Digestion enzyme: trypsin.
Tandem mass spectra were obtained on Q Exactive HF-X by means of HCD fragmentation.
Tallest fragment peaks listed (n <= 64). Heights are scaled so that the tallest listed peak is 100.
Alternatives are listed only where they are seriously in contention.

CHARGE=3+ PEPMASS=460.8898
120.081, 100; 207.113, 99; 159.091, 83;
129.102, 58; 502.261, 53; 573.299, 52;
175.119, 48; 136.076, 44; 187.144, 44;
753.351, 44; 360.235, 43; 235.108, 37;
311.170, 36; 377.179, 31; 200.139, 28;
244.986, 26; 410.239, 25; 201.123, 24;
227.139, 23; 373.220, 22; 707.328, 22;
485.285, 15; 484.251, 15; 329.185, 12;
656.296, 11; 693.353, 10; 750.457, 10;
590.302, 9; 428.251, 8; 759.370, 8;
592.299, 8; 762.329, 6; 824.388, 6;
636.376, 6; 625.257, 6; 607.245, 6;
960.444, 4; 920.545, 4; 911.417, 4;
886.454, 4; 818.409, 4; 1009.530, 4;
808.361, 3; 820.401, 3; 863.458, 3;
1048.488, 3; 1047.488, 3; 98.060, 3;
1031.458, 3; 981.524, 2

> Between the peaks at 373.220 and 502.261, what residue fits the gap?
Delta = 129.041; match: glutamate (E) (residue mass 129.043).

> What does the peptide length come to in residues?
12 residues.

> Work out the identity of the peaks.
175.119 = y1 +R | 373.220 = y3 +TP | 502.261 = y4 +E | 573.299 = y5 +A | 759.370 = y6 +W | 960.444 = y8 +SN | 1047.488 = y9 +S | 235.108 = b2 +SF | 808.361 = b7 | 484.251 = y4-H2O | 207.113 = a2 | 120.081 = imm F | 159.091 = imm W | 1048.488 = y9 isotope

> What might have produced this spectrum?
1) SFVSSNWAETPR: 99%

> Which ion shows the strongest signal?
The peak at m/z 120.081 is assigned to imm F, which represents the immonium ion of phenylalanine.

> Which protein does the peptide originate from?
RecQ-like DNA helicase BLM (Blm, O88700), residues 504 to 515.

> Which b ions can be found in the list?
b2 and b7.